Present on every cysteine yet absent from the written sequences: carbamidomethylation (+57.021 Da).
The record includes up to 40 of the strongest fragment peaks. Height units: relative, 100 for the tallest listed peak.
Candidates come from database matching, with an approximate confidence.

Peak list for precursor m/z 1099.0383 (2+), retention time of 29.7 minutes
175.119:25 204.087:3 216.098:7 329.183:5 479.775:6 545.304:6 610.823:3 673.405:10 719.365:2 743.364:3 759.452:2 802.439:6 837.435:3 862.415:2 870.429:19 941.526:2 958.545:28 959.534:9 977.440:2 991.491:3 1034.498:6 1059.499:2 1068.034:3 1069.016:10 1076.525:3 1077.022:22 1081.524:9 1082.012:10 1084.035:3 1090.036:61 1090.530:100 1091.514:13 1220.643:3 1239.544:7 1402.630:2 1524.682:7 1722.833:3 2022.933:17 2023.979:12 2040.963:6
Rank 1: SQLETTTSEFDREKLQER
Confidence: 99%
Lower-ranked matches: nothing close
Modified residues: none
Calculated mass: 2196.0659 Da
Precursor error: -1.7 ppm
Observed mass: 2196.062 Da
Residues the ladder does not order: S1-Q2, T5-E9, F10-D11, L15-E17
Interpreted peaks:
m/z 175.12: y1
m/z 216.10: b2
m/z 329.18: b3
m/z 545.30: y4
m/z 610.82: y9++
m/z 673.41: y5
m/z 743.36: b7-H2O
m/z 802.44: y6
m/z 870.43: y14++
m/z 941.53: y7-NH3
m/z 958.55: y7
m/z 977.44: b9
m/z 991.49: y16++
m/z 1090.04: precursor-H2O++
m/z 1090.53: precursor-NH3++
m/z 1220.64: y9
m/z 1239.54: b11
m/z 1524.68: b13
m/z 1722.83: y14-NH3
m/z 2022.93: b17

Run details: The proteins had been digested by trypsin.